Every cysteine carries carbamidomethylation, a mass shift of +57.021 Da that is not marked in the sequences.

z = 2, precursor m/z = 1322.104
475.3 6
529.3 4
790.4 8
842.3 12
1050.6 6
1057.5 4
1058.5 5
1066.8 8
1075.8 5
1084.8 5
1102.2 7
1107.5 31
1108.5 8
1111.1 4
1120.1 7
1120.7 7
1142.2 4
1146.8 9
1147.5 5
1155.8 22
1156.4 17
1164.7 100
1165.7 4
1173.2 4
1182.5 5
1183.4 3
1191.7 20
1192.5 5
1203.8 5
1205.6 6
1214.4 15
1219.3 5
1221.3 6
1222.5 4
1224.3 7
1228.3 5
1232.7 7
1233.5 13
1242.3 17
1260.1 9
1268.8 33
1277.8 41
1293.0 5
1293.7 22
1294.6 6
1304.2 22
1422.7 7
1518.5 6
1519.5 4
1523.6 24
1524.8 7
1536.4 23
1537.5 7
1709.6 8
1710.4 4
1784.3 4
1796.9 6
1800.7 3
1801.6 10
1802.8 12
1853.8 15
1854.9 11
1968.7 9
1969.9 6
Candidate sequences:
1) TDVPVYDGSWTEWGAHPDTPVATAA (prob. 99%)
Chemical formula: C119H167N29O40
Theoretical neutral mass: 2642.1925 Da
Share of listed intensity explained: 72%
Order not shown by the fragments: T1-D2, P4-V5, A15-H16, P17-T19, P20-A22
Fragment assignments:
529.3  y6
790.4  b7
842.3  y9
1050.6  y11
1066.8  y20++
1107.5  y12
1108.5  y12 isotope
1155.8  b21++ or y22-H2O++
1164.7  y22++
1191.7  b22++
1214.4  y23++
1221.3  b11
1222.5  b11 isotope
1242.3  b23++
1268.8  b24-H2O++
1277.8  b24++
1293.7  y13
1294.6  y13 isotope
1422.7  y14
1518.5  b13-H2O
1519.5  b13-H2O isotope
1523.6  y15
1524.8  y15 isotope
1536.4  b13
1537.5  b13 isotope
1709.6  y16
1796.9  y17
1801.6  b16
1802.8  b16 isotope
1853.8  y18
1854.9  y18 isotope
1968.7  y19
1969.9  y19 isotope

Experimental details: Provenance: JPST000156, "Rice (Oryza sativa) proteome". Taxonomy: Oryza sativa. Tryptic digests of cultured rice cell proteins, optionally fractionated by SCX or IEF; nanoLC-MS/MS on an LTQ Orbitrap hybrid ion trap-orbitrap. Sample details: material: undifferentiated cultured cells; extract: tryptic digest. Enzymatic digestion was performed using trypsin. The mass spectrometer used for acquisition was LTQ Orbitrap. The fragment scans are low resolution (about ±0.5 m/z).